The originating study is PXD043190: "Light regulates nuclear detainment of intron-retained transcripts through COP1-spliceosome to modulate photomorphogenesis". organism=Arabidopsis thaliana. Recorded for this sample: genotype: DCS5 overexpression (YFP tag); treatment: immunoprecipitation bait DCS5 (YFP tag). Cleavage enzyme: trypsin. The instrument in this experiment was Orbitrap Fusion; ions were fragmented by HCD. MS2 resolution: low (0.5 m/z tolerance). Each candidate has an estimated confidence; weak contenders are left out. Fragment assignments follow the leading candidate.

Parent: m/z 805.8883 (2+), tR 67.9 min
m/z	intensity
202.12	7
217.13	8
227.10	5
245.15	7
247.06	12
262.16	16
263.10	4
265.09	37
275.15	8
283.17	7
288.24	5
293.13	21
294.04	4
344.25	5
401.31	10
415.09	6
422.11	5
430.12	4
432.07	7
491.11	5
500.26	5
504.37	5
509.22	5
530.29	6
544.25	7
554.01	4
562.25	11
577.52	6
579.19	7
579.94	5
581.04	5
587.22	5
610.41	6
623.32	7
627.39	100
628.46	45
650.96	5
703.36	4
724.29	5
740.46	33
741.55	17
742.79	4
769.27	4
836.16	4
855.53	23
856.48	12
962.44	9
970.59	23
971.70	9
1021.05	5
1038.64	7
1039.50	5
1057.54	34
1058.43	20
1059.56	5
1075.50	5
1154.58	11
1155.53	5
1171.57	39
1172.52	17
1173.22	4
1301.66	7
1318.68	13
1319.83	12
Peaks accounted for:
288.24  y2
401.31  y3
530.29  y4
627.39  y5
740.46  y6
855.53  y7
970.59  y8
1057.54  y9
1171.57  y10
1318.68  y11
293.13  b2
610.41  y5-17
1154.58  y10-17
1301.66  y11-17
275.15  b2-18
422.11  b3-18
623.32  b5-18
265.09  a2
628.46  y5 isotope
856.48  y7 isotope
971.70  y8 isotope
1058.43  y9 isotope
1155.53  y10-17 isotope
1172.52  y10 isotope
1319.83  y11 isotope
Rank 1: EYFNSDDIPELIR - 99%
Calculated mass: 1609.7624 Da | Precursor error: -0.2 ppm | Explained intensity: 68% | Backbone bonds with an ion: 10 of 12